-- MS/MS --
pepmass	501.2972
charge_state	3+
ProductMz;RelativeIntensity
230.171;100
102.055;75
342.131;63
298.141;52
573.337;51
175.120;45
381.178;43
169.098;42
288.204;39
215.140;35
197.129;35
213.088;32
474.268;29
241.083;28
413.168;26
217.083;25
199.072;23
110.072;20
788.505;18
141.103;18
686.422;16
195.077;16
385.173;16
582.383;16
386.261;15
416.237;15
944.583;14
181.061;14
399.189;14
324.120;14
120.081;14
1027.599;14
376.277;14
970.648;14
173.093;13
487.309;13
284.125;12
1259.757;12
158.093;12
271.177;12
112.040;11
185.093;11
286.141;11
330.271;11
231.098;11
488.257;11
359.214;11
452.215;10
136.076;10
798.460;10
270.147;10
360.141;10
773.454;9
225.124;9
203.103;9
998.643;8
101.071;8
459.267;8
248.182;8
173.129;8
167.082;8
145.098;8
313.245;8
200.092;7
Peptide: EIK[TMT6plex]ESIVGEIR (0.99)
PTMs: a TMT 6/10/11-plex tag on K3
Calculated monoisotopic mass: 1500.8714 Da
Error: -1.1 ppm
Share of listed intensity explained: 37%
Species: Homo sapiens
Peak annotations: 102.055: a1 | 158.093: y1-NH3 | 175.120: y1 | 215.140: a2 | 225.124: b2-H2O | 230.171: whole tag | 271.177: y2-NH3 | 286.141: internal VGE | 288.204: y2 | 474.268: y4 | 573.337: y5 | 582.383: b3-H2O | 686.422: y6 | 773.454: y7 | 798.460: b5-H2O | 1259.757: y9

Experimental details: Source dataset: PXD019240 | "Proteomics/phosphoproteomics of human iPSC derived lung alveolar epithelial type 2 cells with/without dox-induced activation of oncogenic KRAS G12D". Taxon: Homo sapiens. Digest: trypsin. Analysis was carried out on Q Exactive HF-X. Peaks come from MaxQuant's processed lists, in which most multiply charged fragments are given as 1+.